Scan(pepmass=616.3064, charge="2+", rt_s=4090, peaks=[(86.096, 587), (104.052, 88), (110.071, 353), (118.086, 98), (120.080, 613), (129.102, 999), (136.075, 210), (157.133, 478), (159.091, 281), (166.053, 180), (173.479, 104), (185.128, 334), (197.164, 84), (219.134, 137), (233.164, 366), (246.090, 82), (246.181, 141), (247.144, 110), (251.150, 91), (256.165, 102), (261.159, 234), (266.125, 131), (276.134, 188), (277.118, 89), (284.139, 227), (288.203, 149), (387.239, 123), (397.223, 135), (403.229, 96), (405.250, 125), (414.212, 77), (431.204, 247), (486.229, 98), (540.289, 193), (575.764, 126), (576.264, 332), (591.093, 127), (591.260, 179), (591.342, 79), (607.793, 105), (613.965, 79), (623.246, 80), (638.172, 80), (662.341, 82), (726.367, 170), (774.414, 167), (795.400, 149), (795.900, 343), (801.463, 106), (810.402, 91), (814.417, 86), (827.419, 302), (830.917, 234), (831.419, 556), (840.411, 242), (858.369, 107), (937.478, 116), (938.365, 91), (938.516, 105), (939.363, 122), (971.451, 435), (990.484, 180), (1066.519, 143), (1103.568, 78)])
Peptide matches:
- FLMNWHDRL	confident
PTMs: none | Calculated mass: 1230.5968 Da | Intensity explained: 33% | Cleavages seen: 6 of 8 | Protein: Cytoplasmic dynein 2 heavy chain 1 (DYNC2H1, Q8NCM8) | Organism: Homo sapiens
Ion assignments:
288.203: y2
403.229: y3
540.289: y4
726.367: y5
840.411: y6
971.451: y7
486.229: y7++
261.159: b2
1066.519: y8-H2O
233.164: a2
607.793: parent-NH3++
86.096: L/I immonium
104.052: M immonium
110.071: H immonium
120.080: F immonium
159.091: W immonium

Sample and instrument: Species: Homo sapiens. Sample conditions: run type: fraction series; strain: SK-N-MC expressing HLA-A*02:01; material: cells; health: Ewing sarcoma; treatment: interferon gamma; dose: 100 IU/mL; time: 24 h; extract: HLA class I peptides (bb7.2 immunoprecipitation); fraction: 8. Enzyme field: none; sample not digested. The fragmentation method was HCD, and the measurements were made on Orbitrap Fusion.